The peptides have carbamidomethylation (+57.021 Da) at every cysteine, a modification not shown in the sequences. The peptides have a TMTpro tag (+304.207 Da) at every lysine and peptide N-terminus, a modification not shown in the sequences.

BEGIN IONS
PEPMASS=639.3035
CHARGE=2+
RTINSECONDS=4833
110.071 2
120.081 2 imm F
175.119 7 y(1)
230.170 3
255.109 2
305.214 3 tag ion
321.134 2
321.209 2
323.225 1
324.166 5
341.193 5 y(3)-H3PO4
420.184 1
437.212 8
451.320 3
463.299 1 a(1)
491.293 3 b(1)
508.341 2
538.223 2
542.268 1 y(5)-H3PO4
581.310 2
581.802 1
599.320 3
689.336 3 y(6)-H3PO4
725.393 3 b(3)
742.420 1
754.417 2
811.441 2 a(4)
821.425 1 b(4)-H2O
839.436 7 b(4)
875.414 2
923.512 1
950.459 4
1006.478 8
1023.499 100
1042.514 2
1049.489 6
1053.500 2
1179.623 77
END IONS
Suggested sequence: WFSNPS(ph)R
Confidence: highly likely, 90%
Mods: phosphorylation on S6 | Molecular formula: C49[13C]7H82N13[15N]2O17P | Precursor mass error: -0.1 ppm | Matched intensity: 14% | Protein's organism: Mus musculus | Order not fixed by the main ion series: F2-S3, P5-S6

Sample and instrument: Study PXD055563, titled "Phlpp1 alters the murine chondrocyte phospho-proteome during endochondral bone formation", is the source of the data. Taxon: Mus musculus. Sample conditions: material: chondrocytes; extract: phosphopeptide enriched (Fe-NTA); fraction: 08. Protease for the digest: trypsin. What were the spectra measured on? Orbitrap Fusion Lumos.